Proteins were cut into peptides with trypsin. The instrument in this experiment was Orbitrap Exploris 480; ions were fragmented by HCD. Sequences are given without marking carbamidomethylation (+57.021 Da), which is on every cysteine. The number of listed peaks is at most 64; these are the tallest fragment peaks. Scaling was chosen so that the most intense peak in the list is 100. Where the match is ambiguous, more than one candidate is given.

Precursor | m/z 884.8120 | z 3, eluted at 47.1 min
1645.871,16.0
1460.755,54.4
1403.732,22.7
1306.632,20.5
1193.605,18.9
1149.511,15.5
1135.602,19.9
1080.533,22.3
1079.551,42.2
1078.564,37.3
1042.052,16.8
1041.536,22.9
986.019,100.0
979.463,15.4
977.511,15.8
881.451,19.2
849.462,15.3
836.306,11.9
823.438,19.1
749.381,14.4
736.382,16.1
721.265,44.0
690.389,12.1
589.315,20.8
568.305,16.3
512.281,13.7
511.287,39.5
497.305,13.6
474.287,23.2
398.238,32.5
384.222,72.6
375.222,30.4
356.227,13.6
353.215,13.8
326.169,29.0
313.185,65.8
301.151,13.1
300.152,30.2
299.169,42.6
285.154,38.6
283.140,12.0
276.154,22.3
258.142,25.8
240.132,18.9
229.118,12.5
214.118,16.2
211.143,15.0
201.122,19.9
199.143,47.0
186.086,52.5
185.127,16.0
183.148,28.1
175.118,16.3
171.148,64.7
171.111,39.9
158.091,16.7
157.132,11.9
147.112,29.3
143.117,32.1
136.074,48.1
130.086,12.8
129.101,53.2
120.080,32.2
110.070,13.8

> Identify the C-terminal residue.
It is lysine (K).

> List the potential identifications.
VVNALGQPIDGKGPINTELFDVVEK
Match probability: 0.99

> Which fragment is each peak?
m/z 147.112: y1
m/z 276.154: y2
m/z 375.222: y3
m/z 474.287: y4
m/z 589.315: y5
m/z 736.382: y6
m/z 849.462: y7
m/z 1079.551: y9
m/z 1193.605: y10
m/z 1403.732: y12
m/z 1460.755: y13
m/z 1645.871: y15
m/z 823.438: y15²⁺
m/z 986.019: y18²⁺
m/z 1078.564: y20²⁺
m/z 199.143: b2
m/z 313.185: b3
m/z 384.222: b4
m/z 497.305: b5
m/z 129.101: y1-H2O
m/z 130.086: y1-NH3
m/z 258.142: y2-H2O
m/z 977.511: y18-NH3²⁺
m/z 1041.536: y19-NH3²⁺
m/z 171.148: a2
m/z 356.227: a4
m/z 143.117: int. LG-CO
m/z 157.132: int. AL-CO
m/z 158.091: int. NA-CO
m/z 171.111: int. LG
m/z 183.148: int. PI-CO
m/z 185.127: int. AL
m/z 186.086: int. NA
m/z 201.122: int. ID-CO
m/z 211.143: int. PI
m/z 214.118: int. VN
m/z 229.118: int. ID
m/z 283.140: int. GQP
m/z 285.154: int. VNA
m/z 299.169: int. NAL
m/z 301.151: int. DGK
m/z 326.169: int. PID
m/z 398.238: int. VNAL
m/z 511.287: int. PIDGK
m/z 568.305: int. PIDGKG
m/z 120.080: imm F

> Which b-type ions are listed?
b2, b3, b4 and b5.

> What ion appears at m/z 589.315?
m/z 589.315 is due to y5, that is, the last 5 residues (DVVEK), charge 1+.